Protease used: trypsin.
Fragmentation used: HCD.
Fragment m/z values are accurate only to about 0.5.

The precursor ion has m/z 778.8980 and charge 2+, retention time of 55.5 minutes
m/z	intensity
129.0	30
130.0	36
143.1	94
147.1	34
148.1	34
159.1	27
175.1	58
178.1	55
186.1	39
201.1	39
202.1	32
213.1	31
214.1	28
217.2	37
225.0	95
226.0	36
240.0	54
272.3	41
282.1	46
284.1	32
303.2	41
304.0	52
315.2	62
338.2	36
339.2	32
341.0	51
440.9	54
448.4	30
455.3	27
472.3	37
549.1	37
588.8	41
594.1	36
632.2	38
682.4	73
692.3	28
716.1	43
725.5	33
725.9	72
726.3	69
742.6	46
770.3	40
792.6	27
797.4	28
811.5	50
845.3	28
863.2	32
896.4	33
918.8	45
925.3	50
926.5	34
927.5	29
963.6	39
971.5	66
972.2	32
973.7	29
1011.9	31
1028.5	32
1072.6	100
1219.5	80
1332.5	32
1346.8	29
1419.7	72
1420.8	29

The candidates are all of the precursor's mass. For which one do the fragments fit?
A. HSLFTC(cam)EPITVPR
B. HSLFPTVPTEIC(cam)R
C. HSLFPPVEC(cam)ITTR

A. For the b and y ions, the match counts are 14 for A, 9 for B and 8 for C.

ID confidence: 99%
Labelled peaks:
  175.1 y1
  272.3 y2
  472.3 y4
  682.4 y6
  811.5 y7
  971.5 y8
  1072.6 y9
  1219.5 y10
  1332.5 y11
  1419.7 y12
  225.0 b2
  338.2 b3
  692.3 b12++
  455.3 y4-NH3
  1420.8 y12 isotope